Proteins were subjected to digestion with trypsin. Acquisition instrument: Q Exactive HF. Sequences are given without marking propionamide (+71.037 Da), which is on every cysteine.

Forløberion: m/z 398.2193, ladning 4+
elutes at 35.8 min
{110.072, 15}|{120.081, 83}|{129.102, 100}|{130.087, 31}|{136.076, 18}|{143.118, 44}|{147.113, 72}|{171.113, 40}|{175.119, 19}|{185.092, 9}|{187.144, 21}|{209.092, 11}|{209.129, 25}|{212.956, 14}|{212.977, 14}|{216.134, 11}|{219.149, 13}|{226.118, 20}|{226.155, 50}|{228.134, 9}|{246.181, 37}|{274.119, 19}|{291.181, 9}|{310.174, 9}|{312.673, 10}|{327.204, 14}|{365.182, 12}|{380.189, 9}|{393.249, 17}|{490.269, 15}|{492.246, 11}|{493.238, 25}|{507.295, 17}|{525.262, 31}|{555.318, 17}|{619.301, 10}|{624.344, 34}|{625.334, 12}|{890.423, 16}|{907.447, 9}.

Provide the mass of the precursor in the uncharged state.
The neutral mass is 1588.848 Da, from (m/z − 1.00728) × 4.

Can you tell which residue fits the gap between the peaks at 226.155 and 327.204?
The gap comes to 101.049. The residue that fits is threonine (T), residue mass 101.048.

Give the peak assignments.
m/z 120.081: imm F
m/z 129.102: y1-H2O
m/z 130.087: y1-NH3
m/z 147.113: y1
m/z 185.092: PS internal
m/z 209.129: b2-NH3
m/z 226.155: b2
m/z 246.181: y2
m/z 310.174: b3-NH3
m/z 327.204: b3
m/z 393.249: y3
m/z 490.269: y4-NH3
m/z 507.295: y4
m/z 555.318: b5
m/z 619.301: y5-NH3
m/z 890.423: y8-NH3
m/z 907.447: y8

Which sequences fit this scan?
KPTLDKPSSENFVK 99%

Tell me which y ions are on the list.
y1, y2, y3, y4 and y8.

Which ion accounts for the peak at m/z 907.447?
m/z 907.447 = y8; the last 8 residues (PSSENFVK), charge 1+.